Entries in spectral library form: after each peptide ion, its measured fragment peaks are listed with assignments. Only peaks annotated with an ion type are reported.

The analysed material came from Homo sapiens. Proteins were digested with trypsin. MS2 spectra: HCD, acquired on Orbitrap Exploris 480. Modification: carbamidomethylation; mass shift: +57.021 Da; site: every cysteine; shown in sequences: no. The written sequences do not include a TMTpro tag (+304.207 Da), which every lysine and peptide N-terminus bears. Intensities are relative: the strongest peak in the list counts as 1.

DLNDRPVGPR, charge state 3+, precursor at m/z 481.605
112.087;0.29 imm R-NH3
155.081;0.05 int GP
157.108;0.06 y1-H2O
158.092;0.11 y1-NH3
175.119;0.43 y1
228.134;0.04 int LN
230.077;0.04 int ND
255.145;0.21 y2-NH3
263.161;0.08 y5²⁺
272.172;0.08 y2
305.214;0.11 intact tag
312.166;0.26 y3-NH3
329.193;0.27 y3
332.698;0.10 y6-NH3²⁺
341.211;0.62 y6²⁺
398.725;0.05 y7²⁺
410.251;0.05 y4-H2O
420.241;0.46 b1
428.261;0.13 y4
447.232;0.07 y8-NH3²⁺
455.746;0.04 y8²⁺
459.751;0.12 b5²⁺
499.262;0.05 int LNDR
503.775;0.05 y9-NH3²⁺
505.329;0.04 a2
512.288;0.86 y9²⁺
525.314;1.00 y5
533.325;0.16 b2
586.322;0.16 b8²⁺
647.367;0.11 b3
664.388;0.20 y6-NH3
681.414;0.10 y6
762.395;0.15 b4
779.415;0.22 y7-NH3
893.458;0.30 y8-NH3
901.471;0.04 b5-NH3
1006.544;0.14 y9-NH3
ID confidence: confident, 99%

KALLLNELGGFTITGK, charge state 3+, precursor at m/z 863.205
120.081;0.31 imm F
187.144;0.12 int TI-CO
215.139;0.07 int TI
216.098;0.04 int NE-CO
228.134;0.05 int LN
244.093;0.07 int NE
249.123;0.04 int FT
305.214;0.22 intact tag
357.177;0.05 int LNE
363.166;0.04 int GGFT
369.262;0.10 b1²⁺
404.780;0.19 b2²⁺
451.320;0.35 y1
461.323;0.56 b3²⁺
508.341;0.64 y2
517.865;0.63 b4²⁺
574.406;0.42 b5²⁺
609.389;1.00 y3
631.428;0.52 b6²⁺
695.949;0.91 b7²⁺
722.474;0.33 y4
737.517;0.17 b1
752.492;0.21 b8²⁺
781.002;0.16 b9²⁺
808.554;0.11 b2
809.512;0.24 b10²⁺
823.521;0.32 y5
883.046;0.04 b11²⁺
921.638;0.17 b3
924.564;0.06 b12-H2O²⁺
933.572;0.04 b12²⁺
970.589;0.08 y6
1027.611;0.11 y7
1034.722;0.17 b4
1084.633;0.31 y8
1147.807;0.10 b5
1197.718;0.08 y9
1261.851;0.08 b6
1390.893;0.07 b7
1440.805;0.04 y11
ID confidence: confident, 99%

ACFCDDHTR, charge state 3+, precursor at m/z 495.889
110.071;0.45 imm H
112.087;0.05 imm R-NH3
120.081;1.00 imm F
158.092;0.06 y1-NH3
175.119;0.40 y1
198.111;0.02 y3-H2O²⁺
207.116;0.08 y3²⁺
225.098;0.03 int DH-CO
239.114;0.03 int HT
253.093;0.05 int DH
259.140;0.03 y2-NH3
264.630;0.03 y4²⁺
276.167;0.13 y2
305.215;0.15 intact tag
348.257;0.16 a1
368.120;0.03 int DDH
376.251;0.60 b1
391.093;0.02 int CDD
395.215;0.04 y3-H2O
396.198;0.04 y3-NH3
413.226;0.39 y3
508.287;0.15 a2
511.226;0.02 y4-NH3
528.152;0.02 int CDDH
528.253;0.18 y4
536.282;0.46 b2
625.268;0.03 y5-H2O
643.280;0.17 y5
655.356;0.08 a3
683.350;0.06 b3
785.300;0.03 y6-H2O
786.283;0.03 y6-NH3
803.310;0.19 y6
950.379;0.06 y7
1110.411;0.04 y8
ID confidence: confident, 99%

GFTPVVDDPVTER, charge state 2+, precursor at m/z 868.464
112.087;0.01 imm R-NH3
158.092;0.02 y1-NH3
169.133;0.04 int PV-CO
175.119;0.14 y1
197.128;0.04 int PV
231.097;0.03 int TE
280.165;0.01 int TPV-H2O
298.176;0.03 int TPV
304.161;0.01 y2
305.214;0.02 intact tag
362.236;0.06 b1
388.182;0.04 y3-NH3
405.209;0.01 y3
411.224;0.01 int PVVD
427.219;0.01 int PVTE
481.309;0.04 a2
509.304;0.08 b2
526.250;0.03 int PVVDD
582.357;0.03 a3
583.321;0.03 y5-H2O
584.303;0.05 y5-NH3
592.341;0.01 b3-H2O
601.330;1.00 y5
610.352;0.11 b3
699.331;0.01 y6-NH3
716.357;0.11 y6
778.478;0.02 a5
806.473;0.04 b5
831.383;0.01 y7
905.541;0.01 b6
1020.568;0.02 b7
1126.574;0.05 y10
1135.596;0.06 b8
1227.622;0.01 y11
ID confidence: confident, 99%

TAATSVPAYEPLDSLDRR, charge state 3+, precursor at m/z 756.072
112.087;0.21 imm R-NH3
136.076;0.67 imm Y
166.113;0.49 y2²⁺
175.119;1.00 y1
305.214;0.44 intact tag
313.209;0.11 y2-H2O
314.193;0.16 y2-NH3
323.685;0.54 y5²⁺
326.171;0.19 int PLD
331.220;0.45 y2
332.160;0.22 int PAY
406.262;0.20 b1
461.202;0.19 int PAYE
477.299;0.29 b2
486.267;0.29 y8²⁺
548.336;0.41 b3
628.353;0.20 y5-H2O
629.333;0.10 y5-NH3
631.374;0.16 b4-H2O
641.313;0.10 int PLDSLD
646.362;0.21 y5
649.383;0.32 b4
716.364;0.24 y12²⁺
718.405;0.56 b5-H2O
736.415;0.71 b5
807.489;0.16 a6
817.473;0.30 b6-H2O
835.483;0.32 b6
953.516;0.14 y8-H2O
954.504;0.25 y8-NH3
971.525;0.16 y8
1413.712;0.10 y12-H2O
1414.700;0.17 y12-NH3
1431.723;0.09 y12
ID confidence: confident, 99%